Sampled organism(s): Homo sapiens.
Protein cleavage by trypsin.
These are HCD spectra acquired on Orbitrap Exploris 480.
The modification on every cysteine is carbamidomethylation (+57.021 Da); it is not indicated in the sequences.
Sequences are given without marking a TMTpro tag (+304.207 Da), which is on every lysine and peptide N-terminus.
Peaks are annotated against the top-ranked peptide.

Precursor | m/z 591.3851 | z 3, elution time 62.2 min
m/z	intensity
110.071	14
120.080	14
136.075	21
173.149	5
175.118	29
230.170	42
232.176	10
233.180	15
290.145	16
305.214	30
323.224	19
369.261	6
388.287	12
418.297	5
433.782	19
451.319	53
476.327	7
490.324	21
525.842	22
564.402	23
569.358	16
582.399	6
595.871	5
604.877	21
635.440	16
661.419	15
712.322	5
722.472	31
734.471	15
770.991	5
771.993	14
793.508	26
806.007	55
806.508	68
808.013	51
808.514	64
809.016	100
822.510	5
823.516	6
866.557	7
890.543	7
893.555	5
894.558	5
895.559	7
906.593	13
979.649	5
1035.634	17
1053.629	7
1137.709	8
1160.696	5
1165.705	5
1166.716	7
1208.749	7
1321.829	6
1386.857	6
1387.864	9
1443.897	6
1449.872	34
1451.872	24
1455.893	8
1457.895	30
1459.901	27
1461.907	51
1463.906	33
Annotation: 305.21 whole tag, 369.26 b1^2+, 433.78 b2^2+, 451.32 y1, 490.32 b3^2+, 525.84 b4^2+, 564.40 y2, 569.36 b5^2+, 595.87 b6-18^2+, 604.88 b6^2+, 635.44 y3, 661.42 b7^2+, 722.47 y4, 793.51 y5, 866.56 b2, 906.59 y6, 979.65 b3, 1035.63 y7, 1137.71 b5, 1208.75 b6, 1321.83 b7
Peptide call: KELASALK (99%)
Elemental formula: C62[13C]21H145N13[15N]6O21 | Theoretical neutral mass: 1771.1389 Da | Error: -3.1 ppm | Bonds covered: 7 of 7 | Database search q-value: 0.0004 | Measured neutral mass: 1771.133 Da | Order not fixed by the main ion series: none